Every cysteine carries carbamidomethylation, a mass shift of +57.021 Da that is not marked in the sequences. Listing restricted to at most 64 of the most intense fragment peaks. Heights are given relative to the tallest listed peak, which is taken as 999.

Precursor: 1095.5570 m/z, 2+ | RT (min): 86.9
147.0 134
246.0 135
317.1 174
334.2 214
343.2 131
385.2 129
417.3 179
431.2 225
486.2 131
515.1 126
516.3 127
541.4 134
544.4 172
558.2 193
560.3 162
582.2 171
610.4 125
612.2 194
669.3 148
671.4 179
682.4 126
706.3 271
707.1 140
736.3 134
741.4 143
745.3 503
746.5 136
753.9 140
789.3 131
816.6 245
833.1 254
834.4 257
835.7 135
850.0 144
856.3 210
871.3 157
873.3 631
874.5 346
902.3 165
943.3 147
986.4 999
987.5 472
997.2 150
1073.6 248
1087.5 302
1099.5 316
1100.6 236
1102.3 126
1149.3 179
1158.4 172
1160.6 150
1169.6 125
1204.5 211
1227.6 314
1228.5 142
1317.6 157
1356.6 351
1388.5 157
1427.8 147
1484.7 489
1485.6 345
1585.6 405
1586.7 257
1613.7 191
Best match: GYIDQEGAEQIIQSNLNAVK
Reliability: high, 99%
Competing matches: none in contention
Modified residues: none | Elemental formula: C94H152N26O34 | Monoisotopic mass: 2189.0964 Da | Mass error: +1.4 ppm | Backbone bonds with an ion: 16 of 19 | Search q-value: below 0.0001 | Precursor neutral mass: 2189.099 Da
Interpreted peaks: 147.0 -> y1, 246.0 -> y2, 317.1 -> y3, 431.2 -> y4, 544.4 -> y5, 745.3 -> y7, 873.3 -> y8, 986.4 -> y9, 1099.5 -> y10, 1227.6 -> y11, 1356.6 -> y12, 1427.8 -> y13, 1484.7 -> y14, 1613.7 -> y15, 871.3 -> y16²⁺, 334.2 -> b3, 706.3 -> b6, 834.4 -> b8, 1204.5 -> b11, 1317.6 -> b12, 856.3 -> y8-NH3, 541.4 -> y10-H2O²⁺, 560.3 -> b5-NH3, 1087.5 -> prec-NH3²⁺, 707.1 -> b6 M+1, 746.5 -> y7 M+1, 874.5 -> y8 M+1, 987.5 -> y9 M+1, 1100.6 -> y10 M+1, 1228.5 -> y11 M+1, 1485.6 -> y14 M+1

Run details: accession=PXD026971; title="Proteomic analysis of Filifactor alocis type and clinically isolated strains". The material is from Filifactor alocis. The study compares the whole proteomes of a Filifactor alocis reference strain and nine clinical oral isolates by label-free quantification, in triplicate cultures per strain. Strains carrying the RTX toxin gene ftxA are compared with strains lacking it. Sample conditions: material: cells; medium: fastidious anaerobe agar; time: 3 days; extract: tryptic digest (PreOmics iST). Protein digestion was performed with trypsin. Acquired on Orbitrap Fusion with HCD. MS2 resolution: low (0.5 m/z tolerance).